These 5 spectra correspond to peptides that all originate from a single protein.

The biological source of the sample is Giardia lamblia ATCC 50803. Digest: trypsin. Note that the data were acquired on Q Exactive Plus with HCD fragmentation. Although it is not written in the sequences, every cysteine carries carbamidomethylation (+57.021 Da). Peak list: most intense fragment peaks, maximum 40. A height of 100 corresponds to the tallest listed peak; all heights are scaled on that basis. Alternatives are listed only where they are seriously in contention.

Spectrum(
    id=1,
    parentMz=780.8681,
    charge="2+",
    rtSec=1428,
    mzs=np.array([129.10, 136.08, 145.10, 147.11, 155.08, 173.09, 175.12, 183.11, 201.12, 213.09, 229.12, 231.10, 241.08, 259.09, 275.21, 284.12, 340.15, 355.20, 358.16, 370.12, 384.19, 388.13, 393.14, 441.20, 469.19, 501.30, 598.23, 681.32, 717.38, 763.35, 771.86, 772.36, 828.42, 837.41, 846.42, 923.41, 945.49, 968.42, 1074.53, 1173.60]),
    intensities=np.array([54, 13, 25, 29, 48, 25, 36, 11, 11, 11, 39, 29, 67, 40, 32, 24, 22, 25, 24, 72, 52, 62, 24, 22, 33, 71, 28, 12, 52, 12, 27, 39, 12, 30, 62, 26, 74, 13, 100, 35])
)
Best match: EEEVEVESEPEKK
Est. probability: 99%
Ion assignments: y1-H2O+ (129.10); y1+ (147.11); int. EV-CO (201.12); int. EV (229.12); a2+ (231.10); b2-H2O+ (241.08); b2+ (259.09); y2+ (275.21); int. EEV-H2O (340.15); int. PEK (355.20); int. EEV (358.16); b3-H2O+ (370.12); b3+ (388.13); b4-H2O+ (469.19); y4+ (501.30); b5-H2O+ (598.23); y6+ (717.38); precursor-H2O++ (771.86); precursor-NH3++ (772.36); y7-H2O+ (828.42); y7+ (846.42); y8+ (945.49); y9+ (1074.53); y10+ (1173.60)

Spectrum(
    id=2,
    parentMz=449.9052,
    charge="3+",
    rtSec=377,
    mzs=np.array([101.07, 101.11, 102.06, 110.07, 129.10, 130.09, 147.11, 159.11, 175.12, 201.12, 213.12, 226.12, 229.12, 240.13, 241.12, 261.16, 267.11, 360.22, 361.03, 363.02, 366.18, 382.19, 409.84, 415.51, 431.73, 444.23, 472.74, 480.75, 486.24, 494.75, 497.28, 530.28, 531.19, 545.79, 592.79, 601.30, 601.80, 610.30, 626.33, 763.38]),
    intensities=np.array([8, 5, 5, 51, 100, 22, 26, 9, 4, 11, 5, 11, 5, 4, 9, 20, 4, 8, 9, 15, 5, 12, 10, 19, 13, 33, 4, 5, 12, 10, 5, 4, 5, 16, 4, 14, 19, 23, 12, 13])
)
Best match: KEVEVHEHVNK
Est. probability: 99%
Ion assignments: a1+ (101.11); immonium E (102.06); immonium H (110.07); y1-H2O+ (129.10); y1-NH3+ (130.09); y1+ (147.11); int. EV-CO (201.12); int. EV (229.12); b2-H2O+ (240.13); b2-NH3+ (241.12); y2+ (261.16); int. HE (267.11); y3+ (360.22); int. EVH (366.18); y6++ (382.19); y7++ (431.73); precursor-NH3+++ (444.23); b8-NH3++ (486.24); b8++ (494.75); y4+ (497.28); y9++ (545.79); b10-NH3++ (592.79); b10++ (601.30); y10-NH3++ (601.80); y10++ (610.30); y5+ (626.33); y6+ (763.38)

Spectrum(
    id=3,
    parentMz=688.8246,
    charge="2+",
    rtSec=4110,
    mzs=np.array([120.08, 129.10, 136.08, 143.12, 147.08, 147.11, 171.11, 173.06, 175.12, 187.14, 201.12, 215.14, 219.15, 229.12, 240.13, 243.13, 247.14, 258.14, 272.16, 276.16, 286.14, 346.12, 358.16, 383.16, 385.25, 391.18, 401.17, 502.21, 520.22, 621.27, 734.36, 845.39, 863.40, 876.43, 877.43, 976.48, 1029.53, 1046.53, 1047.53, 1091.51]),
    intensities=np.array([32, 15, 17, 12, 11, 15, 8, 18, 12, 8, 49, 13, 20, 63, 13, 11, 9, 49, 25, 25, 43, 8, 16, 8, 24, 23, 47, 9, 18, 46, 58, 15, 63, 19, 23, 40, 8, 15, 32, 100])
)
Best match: DGIDLELTEDEK
Est. probability: 99%
Ion assignments: y1-H2O+ (129.10); int. GI-CO (143.12); y1+ (147.11); int. GI (171.11); b2+ (173.06); int. LT-CO (187.14); int. ID-CO (201.12); int. LT (215.14); int. ID (229.12); int. LE (243.13); a3+ (258.14); y2+ (276.16); b3+ (286.14); int. TED (346.12); int. DLE (358.16); b4-H2O+ (383.16); y3+ (391.18); b4+ (401.17); y4-H2O+ (502.21); y4+ (520.22); y5+ (621.27); y6+ (734.36); y7-H2O+ (845.39); y7+ (863.40); y8+ (976.48); y9+ (1091.51)

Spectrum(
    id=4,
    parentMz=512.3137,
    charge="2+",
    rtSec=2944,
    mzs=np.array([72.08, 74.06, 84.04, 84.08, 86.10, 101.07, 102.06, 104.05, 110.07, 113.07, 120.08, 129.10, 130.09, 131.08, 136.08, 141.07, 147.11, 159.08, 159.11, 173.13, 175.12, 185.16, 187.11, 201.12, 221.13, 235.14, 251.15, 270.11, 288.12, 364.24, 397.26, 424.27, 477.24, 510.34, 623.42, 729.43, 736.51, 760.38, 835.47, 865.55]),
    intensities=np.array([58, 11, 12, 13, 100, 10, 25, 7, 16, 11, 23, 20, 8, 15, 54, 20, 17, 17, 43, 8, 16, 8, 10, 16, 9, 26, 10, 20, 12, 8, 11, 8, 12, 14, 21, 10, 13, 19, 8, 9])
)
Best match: GTEIILHLK
Est. probability: 99%
Ion assignments: immonium T (74.06); immonium E-H2O (84.04); immonium K-NH3 (84.08); immonium L/I (86.10); immonium E (102.06); immonium H (110.07); y1-H2O+ (129.10); y1-NH3+ (130.09); a2+ (131.08); b2-H2O+ (141.07); y1+ (147.11); b2+ (159.08); int. LH (251.15); b3-H2O+ (270.11); b3+ (288.12); y3+ (397.26); y7-H2O++ (424.27); y4+ (510.34); y5+ (623.42); y6+ (736.51); y7+ (865.55)

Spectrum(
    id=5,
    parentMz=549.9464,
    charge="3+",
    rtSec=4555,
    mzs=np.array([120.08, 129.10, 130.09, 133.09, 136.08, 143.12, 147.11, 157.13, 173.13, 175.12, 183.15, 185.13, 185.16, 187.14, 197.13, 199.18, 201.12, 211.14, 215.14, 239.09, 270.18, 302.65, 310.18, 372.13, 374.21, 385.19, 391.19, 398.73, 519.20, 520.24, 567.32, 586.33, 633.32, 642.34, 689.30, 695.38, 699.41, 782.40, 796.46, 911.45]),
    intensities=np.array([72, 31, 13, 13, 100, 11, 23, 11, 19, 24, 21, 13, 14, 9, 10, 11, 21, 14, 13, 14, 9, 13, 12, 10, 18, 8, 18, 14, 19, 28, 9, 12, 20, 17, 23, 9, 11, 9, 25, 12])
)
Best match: HSM(+15.99)FIGYPIYLYK
Est. probability: 98%
Ion assignments: immonium F (120.08); y1-H2O+ (129.10); y1-NH3+ (130.09); immonium Y (136.08); y1+ (147.11); int. PI-CO (183.15); int. PI (211.14); y2+ (310.18); b3+ (372.13); int. YPI (374.21); y6++ (398.73); b4+ (519.20); y4+ (586.33); b6+ (689.30); y5+ (699.41); y6+ (796.46)

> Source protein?
Heat shock protein 90 (GL50803_0098054, A0A644F9H9, Giardia intestinalis).

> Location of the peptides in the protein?
GTEIILHLK (173-181), HSMFIGYPIYLYK (200-212), EEEVEVESEPEKK (215-227), KEVEVHEHVNK (260-270), DGIDLELTEDEK (526-537).

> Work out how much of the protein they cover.
Together they cover 58 out of 704 residues (8%).